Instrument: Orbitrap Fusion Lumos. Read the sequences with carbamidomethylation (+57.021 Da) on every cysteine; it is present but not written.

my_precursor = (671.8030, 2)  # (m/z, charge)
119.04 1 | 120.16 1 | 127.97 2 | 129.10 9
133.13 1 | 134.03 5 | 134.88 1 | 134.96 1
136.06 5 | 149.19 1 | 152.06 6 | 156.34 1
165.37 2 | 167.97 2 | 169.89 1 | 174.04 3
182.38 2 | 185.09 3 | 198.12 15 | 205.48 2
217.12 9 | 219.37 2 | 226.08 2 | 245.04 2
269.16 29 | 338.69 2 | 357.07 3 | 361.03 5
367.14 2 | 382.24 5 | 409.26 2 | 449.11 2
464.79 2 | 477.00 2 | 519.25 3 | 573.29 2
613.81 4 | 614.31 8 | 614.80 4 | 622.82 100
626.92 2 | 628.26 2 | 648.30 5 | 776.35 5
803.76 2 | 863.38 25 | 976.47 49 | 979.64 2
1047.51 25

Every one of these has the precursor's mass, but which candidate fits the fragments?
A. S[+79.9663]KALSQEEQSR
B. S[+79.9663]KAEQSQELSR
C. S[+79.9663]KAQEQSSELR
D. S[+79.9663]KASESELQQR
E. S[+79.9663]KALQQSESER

Choice A, S[+79.9663]KALSQEEQSR.

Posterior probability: 99%
Annotated peaks: 519.25 is y4 | 648.30 is y5 | 776.35 is y6 | 863.38 is y7 | 976.47 is y8 | 1047.51 is y9 | 367.14 is b3 | 198.12 is b2-H3PO4 | 269.16 is b3-H3PO4 | 382.24 is b4-H3PO4 | 622.82 is p-H3PO4^2